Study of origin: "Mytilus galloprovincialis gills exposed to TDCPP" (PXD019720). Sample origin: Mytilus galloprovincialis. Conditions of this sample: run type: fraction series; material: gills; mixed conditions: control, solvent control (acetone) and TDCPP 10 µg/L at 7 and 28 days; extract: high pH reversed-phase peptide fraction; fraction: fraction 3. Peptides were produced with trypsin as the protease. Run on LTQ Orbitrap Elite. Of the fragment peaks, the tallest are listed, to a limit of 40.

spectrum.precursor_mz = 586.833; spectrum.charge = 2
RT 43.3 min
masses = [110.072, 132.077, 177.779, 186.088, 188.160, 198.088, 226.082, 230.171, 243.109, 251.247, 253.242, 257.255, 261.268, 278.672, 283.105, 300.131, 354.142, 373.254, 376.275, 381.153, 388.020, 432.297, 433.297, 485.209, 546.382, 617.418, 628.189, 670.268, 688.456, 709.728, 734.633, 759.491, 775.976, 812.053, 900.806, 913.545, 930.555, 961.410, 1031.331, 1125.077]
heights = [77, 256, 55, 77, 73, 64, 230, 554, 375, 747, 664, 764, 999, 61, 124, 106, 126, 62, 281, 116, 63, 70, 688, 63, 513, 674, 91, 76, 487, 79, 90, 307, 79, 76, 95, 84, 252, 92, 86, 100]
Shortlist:
1) NQGNAAALGK[TMT6plex] (99%)
PTMs: a TMT 6/10/11-plex tag on K10 | Share of listed intensity explained: 48% | Bond coverage: 8 of 9 | Source protein: Nucleolin (MGAL_10B010794, A0A8B6CDF0) | Protein positions: 528-537 | Taxon: Mytilus galloprovincialis | Measured neutral mass: 1171.651 Da | Stretches of unproven order: N1-Q2
Interpreted peaks: int QG 186.088, b2-NH3 226.082, tag ion 230.171, b2 243.109, b3-NH3 283.105, b3 300.131, y1 376.275, y2 433.297, b5 485.209, y3 546.382, y4 617.418, y5 688.456, y6 759.491, y8 930.555